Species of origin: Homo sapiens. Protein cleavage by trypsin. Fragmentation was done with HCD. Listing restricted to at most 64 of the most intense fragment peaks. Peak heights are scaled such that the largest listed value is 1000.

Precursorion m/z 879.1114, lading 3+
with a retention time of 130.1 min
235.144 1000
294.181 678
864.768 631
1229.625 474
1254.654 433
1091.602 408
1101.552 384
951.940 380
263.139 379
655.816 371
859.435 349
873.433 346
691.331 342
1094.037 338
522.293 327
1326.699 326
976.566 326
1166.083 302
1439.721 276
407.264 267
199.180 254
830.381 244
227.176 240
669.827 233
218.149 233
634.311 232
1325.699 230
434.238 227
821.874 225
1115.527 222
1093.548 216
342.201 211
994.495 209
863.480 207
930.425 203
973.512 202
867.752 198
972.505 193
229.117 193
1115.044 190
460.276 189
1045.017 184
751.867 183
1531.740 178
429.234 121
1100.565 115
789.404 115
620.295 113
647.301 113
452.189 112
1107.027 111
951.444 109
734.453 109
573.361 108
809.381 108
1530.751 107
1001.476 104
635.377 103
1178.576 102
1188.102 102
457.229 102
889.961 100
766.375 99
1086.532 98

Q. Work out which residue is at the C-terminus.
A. K (lysine).

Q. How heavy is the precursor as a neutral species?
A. Multiplying (m/z − 1.00728) by 3 gives a neutral mass of 2634.312 Da.

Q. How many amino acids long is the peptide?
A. A total of 22 residues.

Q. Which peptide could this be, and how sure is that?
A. (carb)-YVKNTHATTHNAYDLEVIDIFK
Confidence: high

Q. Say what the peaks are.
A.
ion	m/z
y2	294.181
y3	407.264
b3	434.238
internal DLEV	457.229
y4	522.293
y5	635.377
b11-NH3(2+)	647.301
b11(2+)	655.816
b12(2+)	691.331
y6	734.453
b14-NH3(2+)	821.874
b14(2+)	830.381
y7	863.480
p-NH3(3+)	873.433
y15(2+)	889.961
b16(2+)	951.444
y8	976.566
y9	1091.602
y19(2+)	1101.552
b19(2+)	1115.044
b10-H2O	1178.576
y10	1254.654
y11	1325.699
y11 isotope	1326.699
y12	1439.721
Looks chimeric with: LLDSVEQDFHLEIAK (2+, m/z 878.96): y2 218.149, b2 227.176, b3 342.201, b4 429.234, y4 460.276, y5 573.361, y13 1530.751